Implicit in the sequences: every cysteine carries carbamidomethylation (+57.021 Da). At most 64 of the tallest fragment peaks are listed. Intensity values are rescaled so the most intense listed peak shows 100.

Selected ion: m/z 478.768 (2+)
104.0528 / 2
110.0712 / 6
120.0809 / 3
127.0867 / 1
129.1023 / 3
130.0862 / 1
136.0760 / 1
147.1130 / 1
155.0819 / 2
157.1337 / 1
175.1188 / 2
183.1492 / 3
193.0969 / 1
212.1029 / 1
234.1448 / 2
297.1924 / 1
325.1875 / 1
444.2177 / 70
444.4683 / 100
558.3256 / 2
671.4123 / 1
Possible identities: {"MGPLGGPISK": "90%"}
PTMs: none; Chemical formula: C42H73N11O12S; Monoisotopic mass: 955.5161 Da; Intensity explained: 6%; Bond coverage: 4 of 9; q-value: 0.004; Precursor neutral mass: 955.521 Da
Assigned peaks: 104.0528 -> M immonium; 129.1023 -> y1-18; 130.0862 -> y1-17; 147.1130 -> y1; 234.1448 -> y2; 558.3256 -> y6; 671.4123 -> y7

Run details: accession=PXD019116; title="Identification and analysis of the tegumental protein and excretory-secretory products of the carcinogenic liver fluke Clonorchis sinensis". The study's record names Rattus norvegicus and Clonorchis sinensis. Proteins in urea lysis buffer were acetone precipitated, reduced, alkylated and trypsin digested, then desalted on Strata X SPE. NanoLC (EASY-nLC 1000, C18) coupled to an LTQ Orbitrap Elite, data-dependent top-20 HCD. Sample details: time: adult stage. Protein cleavage by trypsin. Instrument of acquisition: LTQ Orbitrap Elite.